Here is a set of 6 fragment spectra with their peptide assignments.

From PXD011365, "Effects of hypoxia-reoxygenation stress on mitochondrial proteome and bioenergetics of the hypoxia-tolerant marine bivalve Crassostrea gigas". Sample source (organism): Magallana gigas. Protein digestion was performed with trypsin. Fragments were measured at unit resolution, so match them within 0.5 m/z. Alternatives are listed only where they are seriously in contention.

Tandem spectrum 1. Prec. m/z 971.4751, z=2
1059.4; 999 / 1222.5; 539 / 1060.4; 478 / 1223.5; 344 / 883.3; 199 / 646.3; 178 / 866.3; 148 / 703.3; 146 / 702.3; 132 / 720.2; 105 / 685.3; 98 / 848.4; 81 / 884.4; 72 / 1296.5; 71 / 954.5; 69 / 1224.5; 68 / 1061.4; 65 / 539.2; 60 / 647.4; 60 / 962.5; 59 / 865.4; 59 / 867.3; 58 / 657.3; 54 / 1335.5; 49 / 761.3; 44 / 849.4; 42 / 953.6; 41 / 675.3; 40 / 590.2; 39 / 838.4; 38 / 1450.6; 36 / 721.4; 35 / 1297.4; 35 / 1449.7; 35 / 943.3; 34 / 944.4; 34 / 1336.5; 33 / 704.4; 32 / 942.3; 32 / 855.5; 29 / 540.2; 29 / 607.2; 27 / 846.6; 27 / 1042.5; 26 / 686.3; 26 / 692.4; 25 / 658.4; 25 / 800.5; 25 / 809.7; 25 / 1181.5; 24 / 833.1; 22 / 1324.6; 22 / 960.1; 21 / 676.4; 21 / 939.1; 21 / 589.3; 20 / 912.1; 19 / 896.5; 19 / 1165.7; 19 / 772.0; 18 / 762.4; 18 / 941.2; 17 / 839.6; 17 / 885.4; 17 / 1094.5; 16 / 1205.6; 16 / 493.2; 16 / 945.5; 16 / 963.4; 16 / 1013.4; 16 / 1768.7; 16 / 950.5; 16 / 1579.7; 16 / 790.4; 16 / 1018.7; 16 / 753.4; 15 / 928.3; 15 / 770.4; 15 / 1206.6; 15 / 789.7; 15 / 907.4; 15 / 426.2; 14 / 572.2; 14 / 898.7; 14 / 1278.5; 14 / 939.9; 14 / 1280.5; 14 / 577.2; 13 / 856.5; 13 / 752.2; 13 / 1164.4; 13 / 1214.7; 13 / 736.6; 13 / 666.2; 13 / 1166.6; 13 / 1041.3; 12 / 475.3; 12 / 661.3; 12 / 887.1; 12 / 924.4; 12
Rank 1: YSIENIYPNSDPNFLR
Confidence: 99%
Next best: none in contention
Precursor mass error: +4.5 ppm | Organism: Magallana gigas | Order not fixed by the main ion series: Y1-E4, P8-N9, P12-R16
Fragment annotation:
- b5-H2O, 589.3
- b5-NH3, 590.2
- b5, 607.2
- y5, 646.3
- y5 M+1, 647.4
- a6, 692.4
- b6-H2O, 702.3
- b6-NH3, 703.3
- b6-NH3 M+1, 704.4
- b6, 720.2
- b6 M+1, 721.4
- y6, 761.3
- y6 M+1, 762.4
- y7, 848.4
- y7 M+1, 849.4
- a7, 855.5
- b7-H2O, 865.4
- b7-NH3, 866.3
- b7-NH3 M+1, 867.3
- b7, 883.3
- b7 M+1, 884.4
- y8-H2O, 944.4
- y9-NH3, 1042.5
- y9, 1059.4
- y9 M+1, 1060.4
- b10, 1181.5
- y10, 1222.5
- y10 M+1, 1223.5
- b11, 1296.5
- b11 M+1, 1297.4
- y11, 1335.5
- y11 M+1, 1336.5
- y12, 1449.7
- y12 M+1, 1450.6

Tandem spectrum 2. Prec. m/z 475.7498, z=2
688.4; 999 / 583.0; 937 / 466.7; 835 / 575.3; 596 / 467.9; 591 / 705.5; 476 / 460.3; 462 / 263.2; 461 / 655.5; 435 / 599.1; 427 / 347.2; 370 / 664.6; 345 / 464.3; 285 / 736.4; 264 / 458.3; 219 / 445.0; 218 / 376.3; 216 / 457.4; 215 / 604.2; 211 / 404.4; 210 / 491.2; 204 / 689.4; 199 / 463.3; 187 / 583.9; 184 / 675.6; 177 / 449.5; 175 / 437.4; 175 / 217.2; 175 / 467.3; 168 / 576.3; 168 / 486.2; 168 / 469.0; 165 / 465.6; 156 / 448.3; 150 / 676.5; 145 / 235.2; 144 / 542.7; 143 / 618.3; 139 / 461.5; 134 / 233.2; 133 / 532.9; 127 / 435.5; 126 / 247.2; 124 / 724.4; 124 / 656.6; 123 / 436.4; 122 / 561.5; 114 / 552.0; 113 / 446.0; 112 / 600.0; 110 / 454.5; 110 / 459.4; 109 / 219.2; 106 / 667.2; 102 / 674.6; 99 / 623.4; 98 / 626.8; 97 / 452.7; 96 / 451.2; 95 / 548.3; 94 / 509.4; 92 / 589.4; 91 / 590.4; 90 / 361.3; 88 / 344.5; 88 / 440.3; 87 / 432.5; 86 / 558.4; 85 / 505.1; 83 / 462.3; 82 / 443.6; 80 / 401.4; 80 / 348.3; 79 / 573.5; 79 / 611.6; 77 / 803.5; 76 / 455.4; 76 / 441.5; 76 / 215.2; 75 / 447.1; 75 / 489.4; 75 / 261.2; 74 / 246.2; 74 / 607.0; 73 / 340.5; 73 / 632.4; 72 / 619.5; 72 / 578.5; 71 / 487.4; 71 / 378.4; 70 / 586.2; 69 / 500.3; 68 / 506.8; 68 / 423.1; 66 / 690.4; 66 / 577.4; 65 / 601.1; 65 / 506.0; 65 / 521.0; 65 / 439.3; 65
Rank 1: FDLDITAR
Confidence: 99%
Next best: none in contention
Precursor mass error: -1.9 ppm | Order not fixed by the main ion series: A7-R8
Fragment annotation:
- a2, 235.2
- y2, 246.2
- b2, 263.2
- y3, 347.2
- b3, 376.3
- y4, 460.3
- y4 M+1, 461.5
- precursor-H2O(2+), 466.7
- b4, 491.2
- y5, 575.3
- y5 M+1, 576.3
- b5-H2O, 586.2
- y6, 688.4
- y6 M+1, 689.4
- b6, 705.5
- y7, 803.5

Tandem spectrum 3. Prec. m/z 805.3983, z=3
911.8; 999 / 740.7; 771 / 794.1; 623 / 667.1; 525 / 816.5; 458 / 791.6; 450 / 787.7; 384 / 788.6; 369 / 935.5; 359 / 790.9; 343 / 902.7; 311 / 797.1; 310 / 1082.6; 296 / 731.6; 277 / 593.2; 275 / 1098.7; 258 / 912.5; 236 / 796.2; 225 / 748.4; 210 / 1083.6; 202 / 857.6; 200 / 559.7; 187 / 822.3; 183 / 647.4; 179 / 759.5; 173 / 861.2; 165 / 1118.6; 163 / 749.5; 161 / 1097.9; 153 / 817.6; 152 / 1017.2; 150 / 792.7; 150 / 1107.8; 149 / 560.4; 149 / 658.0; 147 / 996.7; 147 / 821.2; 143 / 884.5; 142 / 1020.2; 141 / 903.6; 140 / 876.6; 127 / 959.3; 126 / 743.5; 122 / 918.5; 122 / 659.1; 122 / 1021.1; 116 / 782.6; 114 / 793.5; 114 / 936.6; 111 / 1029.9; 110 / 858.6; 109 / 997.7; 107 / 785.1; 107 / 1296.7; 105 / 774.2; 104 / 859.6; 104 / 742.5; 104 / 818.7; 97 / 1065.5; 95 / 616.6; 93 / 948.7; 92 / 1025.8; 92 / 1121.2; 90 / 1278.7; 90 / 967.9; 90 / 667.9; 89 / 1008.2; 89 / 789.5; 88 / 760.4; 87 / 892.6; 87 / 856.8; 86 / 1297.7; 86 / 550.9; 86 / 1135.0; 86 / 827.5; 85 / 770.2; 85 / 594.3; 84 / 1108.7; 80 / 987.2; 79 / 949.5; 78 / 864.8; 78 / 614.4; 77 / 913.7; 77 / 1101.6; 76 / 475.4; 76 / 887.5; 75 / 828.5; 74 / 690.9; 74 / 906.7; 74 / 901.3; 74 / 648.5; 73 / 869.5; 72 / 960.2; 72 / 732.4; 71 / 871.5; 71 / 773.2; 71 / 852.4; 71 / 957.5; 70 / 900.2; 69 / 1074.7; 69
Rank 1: SNYDITQLFTINQQTGDVQTK
Confidence: 99%
Next best: none in contention
Precursor mass error: -1.3 ppm | Organism: Magallana gigas | Order not fixed by the main ion series: S1-Y3, D4-I5, N12-Q13, G16-D17, Q19-K21
Fragment annotation:
- y4, 475.4
- y10(2+), 559.7
- b5, 593.2
- b5 M+1, 594.3
- y11(2+), 616.6
- y6, 647.4
- y6 M+1, 648.5
- y12(2+), 667.1
- y13(2+), 740.7
- y7, 748.4
- b13(2+), 770.2
- y14(2+), 797.1
- b7, 822.3
- y15(2+), 861.2
- y8, 876.6
- b15(2+), 884.5
- y16(2+), 911.8
- b8, 935.5
- b8 M+1, 936.6
- b18(2+), 1020.2
- y18(2+), 1025.8
- b9-NH3, 1065.5
- b9, 1082.6
- b9 M+1, 1083.6
- y10, 1118.6
- b11, 1296.7
- b11 M+1, 1297.7

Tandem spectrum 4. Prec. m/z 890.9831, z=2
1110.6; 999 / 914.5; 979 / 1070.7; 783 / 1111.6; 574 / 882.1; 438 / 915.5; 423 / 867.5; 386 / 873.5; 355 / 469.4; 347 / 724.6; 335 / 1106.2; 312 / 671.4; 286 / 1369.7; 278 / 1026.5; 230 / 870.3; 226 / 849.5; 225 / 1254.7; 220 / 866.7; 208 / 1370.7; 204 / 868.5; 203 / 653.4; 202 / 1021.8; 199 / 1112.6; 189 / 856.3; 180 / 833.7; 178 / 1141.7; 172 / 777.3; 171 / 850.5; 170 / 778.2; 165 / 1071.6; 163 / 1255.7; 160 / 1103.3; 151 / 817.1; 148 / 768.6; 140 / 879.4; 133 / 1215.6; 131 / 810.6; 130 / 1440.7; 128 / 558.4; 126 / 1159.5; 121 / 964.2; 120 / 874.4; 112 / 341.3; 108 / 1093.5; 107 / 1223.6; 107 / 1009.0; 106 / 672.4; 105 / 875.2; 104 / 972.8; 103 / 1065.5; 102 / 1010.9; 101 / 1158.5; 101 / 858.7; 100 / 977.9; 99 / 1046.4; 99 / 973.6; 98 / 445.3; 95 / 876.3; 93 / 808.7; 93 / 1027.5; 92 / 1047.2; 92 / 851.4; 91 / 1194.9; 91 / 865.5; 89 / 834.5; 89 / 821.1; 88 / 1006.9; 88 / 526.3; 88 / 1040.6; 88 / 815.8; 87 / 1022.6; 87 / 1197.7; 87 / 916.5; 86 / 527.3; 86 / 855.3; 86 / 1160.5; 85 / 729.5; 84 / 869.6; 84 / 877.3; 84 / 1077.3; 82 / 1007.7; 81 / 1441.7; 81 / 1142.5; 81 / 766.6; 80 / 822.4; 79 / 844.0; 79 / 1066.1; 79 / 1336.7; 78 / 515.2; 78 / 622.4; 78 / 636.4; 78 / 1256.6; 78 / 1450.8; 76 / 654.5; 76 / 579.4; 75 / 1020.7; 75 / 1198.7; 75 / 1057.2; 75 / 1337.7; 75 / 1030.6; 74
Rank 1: VQLADGSPVPC[Carbamidomethyl]VLLANK
Confidence: 99%
Next best: none in contention
Precursor mass error: -2.1 ppm | Order not fixed by the main ion series: V1-L3, P8-V9, P10-V12, L14-K17
Fragment annotation:
- b3, 341.3
- y4, 445.3
- b5, 527.3
- y5, 558.4
- b7-H2O, 653.4
- b7, 671.4
- b7 M+1, 672.4
- b9-H2O, 849.5
- b9, 867.5
- b9 M+1, 868.5
- precursor-H2O(2+), 882.1
- y8, 914.5
- y8 M+1, 915.5
- y10, 1110.6
- y10 M+1, 1111.6
- y11, 1197.7
- y11 M+1, 1198.7
- b12, 1223.6
- y12, 1254.7
- y12 M+1, 1255.7
- b13, 1336.7
- b13 M+1, 1337.7
- y13, 1369.7
- y13 M+1, 1370.7
- y14, 1440.7
- y14 M+1, 1441.7

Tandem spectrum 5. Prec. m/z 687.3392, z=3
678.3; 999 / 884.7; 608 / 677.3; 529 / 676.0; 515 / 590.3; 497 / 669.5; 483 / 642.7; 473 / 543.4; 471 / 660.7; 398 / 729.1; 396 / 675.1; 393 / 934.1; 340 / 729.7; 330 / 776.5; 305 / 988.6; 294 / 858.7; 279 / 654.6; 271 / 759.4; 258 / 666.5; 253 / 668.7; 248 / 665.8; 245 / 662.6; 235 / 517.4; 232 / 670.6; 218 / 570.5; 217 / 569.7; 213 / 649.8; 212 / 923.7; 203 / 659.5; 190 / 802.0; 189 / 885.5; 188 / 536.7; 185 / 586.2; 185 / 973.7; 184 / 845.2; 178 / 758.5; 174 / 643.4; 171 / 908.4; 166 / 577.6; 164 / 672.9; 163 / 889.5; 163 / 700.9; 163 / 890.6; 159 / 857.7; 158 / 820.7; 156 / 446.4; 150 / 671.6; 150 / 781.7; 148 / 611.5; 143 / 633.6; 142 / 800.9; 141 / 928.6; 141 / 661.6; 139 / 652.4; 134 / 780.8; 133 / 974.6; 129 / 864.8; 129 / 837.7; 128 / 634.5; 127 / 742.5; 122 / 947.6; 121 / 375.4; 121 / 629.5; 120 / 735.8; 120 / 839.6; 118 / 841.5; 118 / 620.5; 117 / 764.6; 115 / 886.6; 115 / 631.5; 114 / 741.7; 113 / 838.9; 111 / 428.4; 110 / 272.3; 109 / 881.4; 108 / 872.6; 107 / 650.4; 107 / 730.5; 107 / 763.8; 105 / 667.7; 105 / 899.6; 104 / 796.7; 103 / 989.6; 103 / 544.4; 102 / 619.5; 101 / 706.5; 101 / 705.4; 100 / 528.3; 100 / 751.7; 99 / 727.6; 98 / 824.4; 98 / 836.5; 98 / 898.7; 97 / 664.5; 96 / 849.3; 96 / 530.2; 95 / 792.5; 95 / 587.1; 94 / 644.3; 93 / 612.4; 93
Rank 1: FDSNNVVLVDDNGQPLGTR
Confidence: 99%
Next best: none in contention
Precursor mass error: -0.6 ppm | Order not fixed by the main ion series: F1-D2, S3-V6, D10-Q14, L16-R19
Fragment annotation:
- y4, 446.4
- y5, 543.4
- y5 M+1, 544.4
- y12(2+), 642.7
- b6, 677.3
- b14(2+) or b7-NH3, 759.4
- b7, 776.5
- b8, 889.5
- y17(2+), 899.6
- b9, 988.6
- b9 M+1, 989.6

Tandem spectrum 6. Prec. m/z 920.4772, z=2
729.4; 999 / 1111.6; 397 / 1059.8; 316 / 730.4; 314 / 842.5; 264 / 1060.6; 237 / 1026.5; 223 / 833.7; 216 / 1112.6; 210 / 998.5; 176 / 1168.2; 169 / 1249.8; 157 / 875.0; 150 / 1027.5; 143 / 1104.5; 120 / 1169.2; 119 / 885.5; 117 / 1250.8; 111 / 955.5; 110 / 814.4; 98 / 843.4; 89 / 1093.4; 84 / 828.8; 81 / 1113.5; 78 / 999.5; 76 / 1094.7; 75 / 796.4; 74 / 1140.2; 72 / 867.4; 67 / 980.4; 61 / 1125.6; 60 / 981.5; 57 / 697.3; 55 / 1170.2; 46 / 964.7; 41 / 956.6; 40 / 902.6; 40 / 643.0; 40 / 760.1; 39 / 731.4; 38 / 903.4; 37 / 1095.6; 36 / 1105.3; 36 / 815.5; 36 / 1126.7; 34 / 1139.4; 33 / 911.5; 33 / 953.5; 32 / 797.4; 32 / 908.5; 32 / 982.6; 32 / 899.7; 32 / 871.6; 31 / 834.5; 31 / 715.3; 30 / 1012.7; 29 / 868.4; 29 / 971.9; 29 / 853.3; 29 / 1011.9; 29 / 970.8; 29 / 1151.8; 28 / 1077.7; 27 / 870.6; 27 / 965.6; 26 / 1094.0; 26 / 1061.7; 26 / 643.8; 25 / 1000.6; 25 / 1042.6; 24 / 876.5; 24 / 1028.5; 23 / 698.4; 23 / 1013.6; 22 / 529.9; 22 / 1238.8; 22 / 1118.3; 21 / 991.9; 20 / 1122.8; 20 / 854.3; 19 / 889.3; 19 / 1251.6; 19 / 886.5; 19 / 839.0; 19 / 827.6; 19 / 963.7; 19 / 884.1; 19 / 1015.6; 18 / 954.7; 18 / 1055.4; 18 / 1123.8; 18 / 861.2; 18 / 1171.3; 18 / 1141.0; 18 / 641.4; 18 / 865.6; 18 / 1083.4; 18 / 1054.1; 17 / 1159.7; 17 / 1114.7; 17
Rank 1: EQESQLVALIPVQDDR
Confidence: 90%
Next best: none in contention
Precursor mass error: +1.3 ppm | Order not fixed by the main ion series: E1-Q5, P11-R16
Fragment annotation:
- b6-H2O, 697.3
- b6, 715.3
- y6, 729.4
- y6 M+1, 730.4
- b7-H2O, 796.4
- b7, 814.4
- b7 M+1, 815.5
- y7, 842.5
- y7 M+1, 843.4
- b8-H2O, 867.4
- b8, 885.5
- b8 M+1, 886.5
- y8, 955.5
- y8 M+1, 956.6
- b9-H2O, 980.4
- b9, 998.5
- b9 M+1, 999.5
- y9, 1026.5
- y9 M+1, 1027.5
- b10, 1111.6
- b10 M+1, 1112.6
- y10, 1125.6
- y10 M+1, 1126.7
- y11, 1238.8